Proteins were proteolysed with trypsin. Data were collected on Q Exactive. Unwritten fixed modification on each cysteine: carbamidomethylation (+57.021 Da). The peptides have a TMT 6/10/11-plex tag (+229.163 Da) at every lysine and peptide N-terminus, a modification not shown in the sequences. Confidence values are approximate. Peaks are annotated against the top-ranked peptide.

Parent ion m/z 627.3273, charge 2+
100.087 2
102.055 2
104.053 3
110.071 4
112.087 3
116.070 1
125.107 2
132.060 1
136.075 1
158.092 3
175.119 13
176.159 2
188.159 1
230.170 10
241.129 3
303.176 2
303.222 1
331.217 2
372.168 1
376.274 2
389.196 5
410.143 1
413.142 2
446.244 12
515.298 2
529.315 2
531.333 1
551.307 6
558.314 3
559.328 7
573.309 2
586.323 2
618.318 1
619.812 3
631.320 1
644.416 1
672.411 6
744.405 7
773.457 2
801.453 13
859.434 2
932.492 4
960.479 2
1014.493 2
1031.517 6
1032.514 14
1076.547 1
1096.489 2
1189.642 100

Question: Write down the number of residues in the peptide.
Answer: Its length is 8 residues.

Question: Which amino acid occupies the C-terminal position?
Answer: Arginine (R)

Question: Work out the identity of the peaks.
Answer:
imm E: 102.055
imm M: 104.053
imm R-NH3: 112.087
y1-NH3: 158.092
y1: 175.119
tag ion: 230.170
a1: 303.222
b1: 331.217
y3-CH4SO: 389.196
b2: 446.244
a3: 531.333
b3: 559.328
parent-H2O^2+: 618.318
y5-CH4SO: 631.320
a4: 644.416
b4: 672.411
y6-CH4SO: 744.405
a5: 773.457
b5: 801.453
y7-CH4SO: 859.434
b6: 932.492

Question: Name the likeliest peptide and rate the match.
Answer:
#1 TDIIEMM[+15.9949]R: fairly confident

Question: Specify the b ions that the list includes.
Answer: b1, b2, b3, b4, b5 and b6.

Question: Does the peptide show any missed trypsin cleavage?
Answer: None present.

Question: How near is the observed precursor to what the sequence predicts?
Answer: Theoretical m/z = 627.3252, thus error = +3.4 ppm.